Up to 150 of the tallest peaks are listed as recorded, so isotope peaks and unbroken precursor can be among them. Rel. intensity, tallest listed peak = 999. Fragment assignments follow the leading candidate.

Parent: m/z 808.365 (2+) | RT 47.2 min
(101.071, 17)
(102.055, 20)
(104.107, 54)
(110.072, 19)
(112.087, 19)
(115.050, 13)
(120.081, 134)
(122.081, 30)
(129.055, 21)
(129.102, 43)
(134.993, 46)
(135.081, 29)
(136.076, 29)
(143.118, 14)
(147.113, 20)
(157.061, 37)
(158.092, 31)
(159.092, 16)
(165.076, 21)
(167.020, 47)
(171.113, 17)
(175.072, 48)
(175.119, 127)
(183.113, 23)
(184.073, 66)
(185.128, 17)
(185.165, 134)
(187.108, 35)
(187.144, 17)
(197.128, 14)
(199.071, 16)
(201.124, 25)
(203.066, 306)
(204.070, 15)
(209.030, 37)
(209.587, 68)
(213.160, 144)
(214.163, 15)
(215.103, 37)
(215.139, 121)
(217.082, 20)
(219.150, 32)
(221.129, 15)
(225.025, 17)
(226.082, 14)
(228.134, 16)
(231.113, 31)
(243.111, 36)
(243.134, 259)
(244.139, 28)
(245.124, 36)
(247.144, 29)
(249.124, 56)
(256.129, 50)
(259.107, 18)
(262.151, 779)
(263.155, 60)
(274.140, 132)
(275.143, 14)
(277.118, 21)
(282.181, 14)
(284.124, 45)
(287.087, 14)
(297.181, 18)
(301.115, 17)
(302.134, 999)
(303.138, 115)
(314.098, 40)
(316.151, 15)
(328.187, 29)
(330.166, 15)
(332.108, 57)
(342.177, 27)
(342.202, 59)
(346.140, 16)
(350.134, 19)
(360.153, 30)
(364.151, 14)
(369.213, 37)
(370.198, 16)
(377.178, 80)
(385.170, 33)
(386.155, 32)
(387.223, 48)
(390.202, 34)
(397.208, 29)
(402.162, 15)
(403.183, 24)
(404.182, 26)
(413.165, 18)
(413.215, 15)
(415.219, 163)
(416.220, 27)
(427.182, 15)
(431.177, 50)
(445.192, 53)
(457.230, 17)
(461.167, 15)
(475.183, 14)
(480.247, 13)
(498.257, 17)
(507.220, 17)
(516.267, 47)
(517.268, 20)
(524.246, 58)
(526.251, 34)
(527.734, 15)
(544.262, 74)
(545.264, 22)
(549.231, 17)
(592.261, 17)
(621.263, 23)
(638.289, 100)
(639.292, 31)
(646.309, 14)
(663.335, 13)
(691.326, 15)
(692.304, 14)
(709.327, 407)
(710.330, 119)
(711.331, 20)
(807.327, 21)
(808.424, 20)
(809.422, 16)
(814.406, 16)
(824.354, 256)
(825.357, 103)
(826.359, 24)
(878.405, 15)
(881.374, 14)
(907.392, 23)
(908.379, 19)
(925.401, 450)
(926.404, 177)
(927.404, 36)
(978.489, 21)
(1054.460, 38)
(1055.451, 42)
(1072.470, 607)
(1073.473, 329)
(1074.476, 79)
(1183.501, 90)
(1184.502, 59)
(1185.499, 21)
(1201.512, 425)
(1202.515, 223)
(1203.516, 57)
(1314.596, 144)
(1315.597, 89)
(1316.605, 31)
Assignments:
| m/z | ion |
|---|---|
| 175.119 | y1 |
| 262.151 | y2 |
| 377.178 | y3 |
| 524.246 | y4 |
| 638.289 | y5 |
| 709.327 | y6 |
| 824.354 | y7 |
| 925.401 | y8 |
| 1072.470 | y9 |
| 1201.512 | y10 |
| 1314.596 | y11 |
| 203.066 | b2 |
| 302.134 | b3 |
| 415.219 | b4 |
| 544.262 | b5 |
| 691.326 | b6 |
| 158.092 | y1-NH3 |
| 244.139 | y2-H2O |
| 245.124 | y2-NH3 |
| 360.153 | y3-NH3 |
| 507.220 | y4-NH3 |
| 621.263 | y5-NH3 |
| 692.304 | y6-NH3 |
| 908.379 | y8-NH3 |
| 1054.460 | y9-H2O |
| 1055.451 | y9-NH3 |
| 527.734 | y9-H2O++ |
| 1183.501 | y10-H2O |
| 284.124 | b3-H2O |
| 397.208 | b4-H2O |
| 526.251 | b5-H2O |
| 175.072 | a2 |
| 274.140 | a3 |
| 387.223 | a4 |
| 516.267 | a5 |
| 663.335 | a6 |
| 185.165 | internal VL-CO |
| 187.108 | internal DV-CO |
| 199.071 | internal TD-H2O |
| 213.160 | internal VL |
| 215.103 | internal DV |
| 215.139 | internal LE-CO |
| 217.082 | internal TD |
| 221.129 | internal FT-CO |
| 231.113 | internal FT-H2O |
| 243.134 | internal LE |
| 249.124 | internal FT |
| 259.107 | internal EF-H2O |
| 277.118 | internal EF |
| 301.115 | internal DAN |
| 328.187 | internal DVL |
| 342.202 | internal VLE |
| 346.140 | internal FTD-H2O |
| 350.134 | internal FDS |
| 364.151 | internal FTD |
| 390.202 | internal LEF |
| 402.162 | internal TDAN |
| 457.230 | internal DVLE |
| 102.055 | immonium E |
| 112.087 | immonium R-NH3 |
| 120.081 | immonium F |
| 204.070 | b2 isotope |
| 214.163 | internal VL isotope |
| 263.155 | y2 isotope |
| 275.143 | a3 isotope |
| 303.138 | b3 isotope |
| 416.220 | b4 isotope |
| 517.268 | a5 isotope |
| 545.264 | b5 isotope |
| 639.292 | y5 isotope |
| 710.330 | y6 isotope |
| 711.331 | y6 2nd isotope |
| 825.357 | y7 isotope |
| 826.359 | y7 2nd isotope |
| 926.404 | y8 isotope |
| 927.404 | y8 2nd isotope |
| 1073.473 | y9 isotope |
| 1074.476 | y9 2nd isotope |
| 1184.502 | y10-H2O isotope |
| 1185.499 | y10-H2O 2nd isotope |
| 1202.515 | y10 isotope |
| 1203.516 | y10 2nd isotope |
| 1315.597 | y11 isotope |
| 1316.605 | y11 2nd isotope |
Top hit: SDVLEFTDANFDSR - 99%
Molecular formula: C69H102N18O27; Calculated mass: 1614.7162 Da; Explained intensity: 84%; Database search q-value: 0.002; Stretches of unproven order: S1-D2

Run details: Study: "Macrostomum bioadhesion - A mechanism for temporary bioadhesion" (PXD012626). The sample was taken from Macrostomum lignano. Recorded for this sample: strain: DV1. Proteins were subjected to digestion with trypsin. The spectra come from Q Exactive, and fragmentation was by HCD.